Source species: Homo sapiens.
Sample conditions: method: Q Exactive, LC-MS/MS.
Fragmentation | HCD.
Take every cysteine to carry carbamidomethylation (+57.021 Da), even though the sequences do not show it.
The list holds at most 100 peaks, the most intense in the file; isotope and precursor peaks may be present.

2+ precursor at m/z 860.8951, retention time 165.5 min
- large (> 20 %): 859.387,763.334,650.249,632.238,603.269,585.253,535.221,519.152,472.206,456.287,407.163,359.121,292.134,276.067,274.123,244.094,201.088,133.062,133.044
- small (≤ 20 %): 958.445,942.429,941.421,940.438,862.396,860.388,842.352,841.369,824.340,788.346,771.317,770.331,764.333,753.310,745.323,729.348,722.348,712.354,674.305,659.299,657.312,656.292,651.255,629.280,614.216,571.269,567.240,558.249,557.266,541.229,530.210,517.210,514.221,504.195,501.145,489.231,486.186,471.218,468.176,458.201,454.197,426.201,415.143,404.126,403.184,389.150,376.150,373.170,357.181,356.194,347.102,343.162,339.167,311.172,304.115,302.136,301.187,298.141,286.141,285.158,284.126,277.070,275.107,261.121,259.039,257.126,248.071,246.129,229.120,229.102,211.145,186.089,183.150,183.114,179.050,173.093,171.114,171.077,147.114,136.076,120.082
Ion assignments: y2 at 292.134; y3 at 407.163; y5 at 535.221; y6 at 650.249; y7 at 763.334; b2 at 201.088; b3 at 302.136; b5 at 504.195; b6 at 603.269; b7 at 674.305; b8 at 788.346; b10 at 958.445; y2-H2O at 274.123; y3-H2O at 389.150; y5-H2O at 517.210; y6-H2O at 632.238; y7-H2O at 745.323; b3-H2O at 284.126; b5-H2O at 486.186; b6-H2O at 585.253; b7-H2O at 656.292; b8-H2O at 770.331; b8-NH3 at 771.317; b9-H2O at 841.369; b9-NH3 at 842.352; b10-H2O at 940.438; b10-NH3 at 941.421; a2 at 173.093; internal-DGA at 244.094; internal-ANA at 257.126; internal-VAN at 285.158; internal-DVA at 286.141; internal-TSD at 304.115; internal-ADC at 347.102; internal-VANA at 356.194; internal-LDGA at 357.181; internal-DGAD at 359.121; internal-TSDV at 403.184; internal-GADC at 404.126; immonium C(cam) at 133.044; y6 iso1 at 651.255; y7 iso1 at 764.333; b10-NH3 iso1 at 942.429
Peptide call: AETSDVANAVLDGADCI
Estimated probability: 99%
Modified residues: only the fixed ones; Molecular formula: C69H113N19O30S; Calculated monoisotopic mass: 1719.7621 Da; Error: +7.8 ppm; Share of listed intensity explained: 54%; Bond coverage: 11 of 16; Protein's organism: Homo sapiens; Measured neutral mass: 1719.776 Da; Order taken from the database: A1-E2, S4-D5, A9-V10, G13-A14, C16-I17